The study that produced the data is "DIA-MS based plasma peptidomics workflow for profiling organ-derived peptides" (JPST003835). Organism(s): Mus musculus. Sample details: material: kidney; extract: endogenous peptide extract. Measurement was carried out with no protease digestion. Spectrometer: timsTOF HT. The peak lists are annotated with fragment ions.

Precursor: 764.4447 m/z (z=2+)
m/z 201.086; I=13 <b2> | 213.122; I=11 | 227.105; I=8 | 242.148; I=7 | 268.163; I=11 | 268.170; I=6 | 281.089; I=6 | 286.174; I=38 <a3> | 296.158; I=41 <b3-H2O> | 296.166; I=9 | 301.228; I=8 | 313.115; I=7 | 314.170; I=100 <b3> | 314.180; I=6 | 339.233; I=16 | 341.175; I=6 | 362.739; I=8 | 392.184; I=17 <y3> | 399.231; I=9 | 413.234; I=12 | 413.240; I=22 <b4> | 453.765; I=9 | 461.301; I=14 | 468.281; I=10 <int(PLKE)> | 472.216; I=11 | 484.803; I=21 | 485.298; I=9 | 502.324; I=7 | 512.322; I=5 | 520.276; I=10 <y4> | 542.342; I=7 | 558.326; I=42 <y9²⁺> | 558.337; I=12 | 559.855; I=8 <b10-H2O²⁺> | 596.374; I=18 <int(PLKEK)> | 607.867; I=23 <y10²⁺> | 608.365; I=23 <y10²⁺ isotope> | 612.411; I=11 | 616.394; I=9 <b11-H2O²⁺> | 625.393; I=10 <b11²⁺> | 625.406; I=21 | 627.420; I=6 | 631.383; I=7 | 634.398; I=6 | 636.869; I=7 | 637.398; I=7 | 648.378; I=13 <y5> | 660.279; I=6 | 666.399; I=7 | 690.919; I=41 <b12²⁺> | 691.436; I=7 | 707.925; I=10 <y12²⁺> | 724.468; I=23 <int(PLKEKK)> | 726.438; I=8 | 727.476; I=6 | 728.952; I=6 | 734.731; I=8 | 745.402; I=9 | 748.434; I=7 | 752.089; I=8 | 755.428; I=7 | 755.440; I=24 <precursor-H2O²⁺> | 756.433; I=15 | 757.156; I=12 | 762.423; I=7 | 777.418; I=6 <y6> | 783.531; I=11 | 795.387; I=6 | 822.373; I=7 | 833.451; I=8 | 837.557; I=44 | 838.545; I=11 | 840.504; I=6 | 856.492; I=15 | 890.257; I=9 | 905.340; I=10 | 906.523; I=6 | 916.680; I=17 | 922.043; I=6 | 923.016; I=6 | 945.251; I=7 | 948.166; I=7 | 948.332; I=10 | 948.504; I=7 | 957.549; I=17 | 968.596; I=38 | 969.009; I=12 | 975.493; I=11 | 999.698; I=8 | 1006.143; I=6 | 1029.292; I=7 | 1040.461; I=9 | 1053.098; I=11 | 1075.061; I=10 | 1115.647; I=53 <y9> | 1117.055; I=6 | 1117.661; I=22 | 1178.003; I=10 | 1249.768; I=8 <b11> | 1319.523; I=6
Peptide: [Acetyl]-ASLVPLKEKKLME - high
Modifications: acetylation on the N-terminus
Share of listed intensity explained: 42%
Bond coverage: 10 of 12
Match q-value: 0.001
Protein match: ATP synthase F(0) complex subunit f, mitochondrial (Atp5mf, P56135)
Species: Mus musculus
Measured neutral mass: 1526.875 Da